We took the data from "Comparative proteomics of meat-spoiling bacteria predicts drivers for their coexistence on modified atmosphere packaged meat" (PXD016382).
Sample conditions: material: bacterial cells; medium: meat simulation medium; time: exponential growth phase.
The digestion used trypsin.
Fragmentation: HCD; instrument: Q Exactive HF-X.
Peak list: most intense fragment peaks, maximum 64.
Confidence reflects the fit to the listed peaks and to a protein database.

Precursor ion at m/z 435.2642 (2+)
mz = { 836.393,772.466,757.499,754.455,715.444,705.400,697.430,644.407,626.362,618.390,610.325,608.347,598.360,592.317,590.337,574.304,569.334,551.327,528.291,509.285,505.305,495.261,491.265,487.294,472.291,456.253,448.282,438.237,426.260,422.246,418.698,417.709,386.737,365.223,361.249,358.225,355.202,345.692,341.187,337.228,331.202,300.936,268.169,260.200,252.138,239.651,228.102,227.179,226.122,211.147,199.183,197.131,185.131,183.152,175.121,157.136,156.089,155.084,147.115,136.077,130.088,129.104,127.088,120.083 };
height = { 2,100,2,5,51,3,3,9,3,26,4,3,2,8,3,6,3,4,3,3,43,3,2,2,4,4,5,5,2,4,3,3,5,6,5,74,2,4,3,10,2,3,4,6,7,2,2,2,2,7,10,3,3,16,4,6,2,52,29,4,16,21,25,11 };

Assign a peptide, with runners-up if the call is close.
PGPLGSTIK
Estimated confidence: 99%
Lower-ranked matches: nothing close

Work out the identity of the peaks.
y(8) at 772.466 | y(7) 2+ at 358.225 | b(2) at 155.084 | y(7) at 715.444 | y(5) at 505.305 | y(1) at 147.115 | y(6) at 618.390 | a(2) at 127.088 | y(1)-H2O at 129.104 | y(1)-NH3 at 130.088 | PL-CO internal at 183.152 | a(4) at 337.228 | b(7)-H2O at 592.317 | PL internal at 211.147 | b(3) at 252.138 | y(2) at 260.200 | b(4) at 365.223 | y(8)-H2O at 754.455 | y(4) at 448.282 | y(8) 2+ at 386.737 | y(3) at 361.249 | GPL internal at 268.169 | b(7) at 610.325 | b(5) at 422.246 | PLGST internal at 456.253 | y(7)-H2O at 697.430 | b(8)-H2O at 705.400 | PLGSTI internal at 569.334 | PLGS internal at 355.202 | b(2) isotope at 156.089 | y(5)-H2O at 487.294 | b(6)-H2O at 491.265 | precursor-H2O 2+ at 426.260

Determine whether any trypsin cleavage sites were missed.
It has none.

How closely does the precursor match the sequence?
The m/z calculates to 435.2582, so the error is +13.8 ppm.

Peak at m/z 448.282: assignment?
Assignment for m/z 448.282: y(4), i.e. the last 4 residues (STIK), charge 1+.

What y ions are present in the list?
y1, y2, y3, y4, y5, y6, y7 and y8.